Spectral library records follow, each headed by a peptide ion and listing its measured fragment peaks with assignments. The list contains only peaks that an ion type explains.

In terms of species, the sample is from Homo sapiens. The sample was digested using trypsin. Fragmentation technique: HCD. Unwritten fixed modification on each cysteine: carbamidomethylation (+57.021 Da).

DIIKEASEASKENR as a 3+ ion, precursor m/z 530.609
102.055[17%] [Imm-E];175.119[29%] [y1+];201.123[100%] [a2+];
229.118[25%] [b2+];240.134[12%] [internal-KE-H2O];242.186[8%] [internal-IK];
258.143[9%] [internal-KE];289.161[26%] [y2+];418.205[22%] [y3+];
496.245[8%] [y9++];546.299[16%] [y4+];560.763[12%] [y10++];
616.305[10%] [y5-NH3+];624.811[21%] [y11++];633.331[36%] [y5+];
704.367[23%] [y6+];920.445[12%] [y8+];991.476[17%] [y9+];
1120.519[20%] [y10+]
How sure: 0.99

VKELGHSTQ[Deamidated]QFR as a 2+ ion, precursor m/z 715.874
175.119[17%] [y1+];228.170[18%] [b2+];357.215[43%] [b3+];
450.244[10%] [y3+];452.715[13%] [y7++];593.285[49%] [y10-H2O++];
602.288[40%] [y10++];666.337[51%] [y11++];706.867[40%] [precursor-H2O++];
767.369[54%] [y6+];904.431[43%] [y7+];961.442[100%] [y8+];
1074.525[46%] [y9+];1203.572[52%] [y10+]
How sure: 0.90
Close rivals: VKELGHSTQQ[Deamidated]FR (confidence 0.05)